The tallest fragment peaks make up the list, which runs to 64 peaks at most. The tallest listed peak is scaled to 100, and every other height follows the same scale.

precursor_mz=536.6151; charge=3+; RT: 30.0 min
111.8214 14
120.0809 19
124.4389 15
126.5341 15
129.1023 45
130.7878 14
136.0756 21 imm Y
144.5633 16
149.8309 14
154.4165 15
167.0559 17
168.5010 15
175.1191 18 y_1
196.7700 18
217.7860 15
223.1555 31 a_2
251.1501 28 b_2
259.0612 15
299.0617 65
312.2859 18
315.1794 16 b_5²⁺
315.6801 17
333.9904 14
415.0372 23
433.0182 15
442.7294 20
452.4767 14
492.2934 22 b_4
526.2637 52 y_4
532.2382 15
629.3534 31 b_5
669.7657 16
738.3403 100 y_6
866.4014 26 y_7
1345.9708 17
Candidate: HIIQHLQPDTSYR
Match probability: 99%
Chemical formula: C71H110N22O21
Monoisotopic mass: 1606.8216 Da
Mass error: +1.2 ppm
Matched intensity: 42%
Cleavages seen: 7 of 12
Neutral mass: 1606.823 Da

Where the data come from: Organism(s): Dicentrarchus labrax. Experimental condition: material: liver; time: 85 days of feeding. Cleavage enzyme: trypsin. The measurements were made on Q Exactive.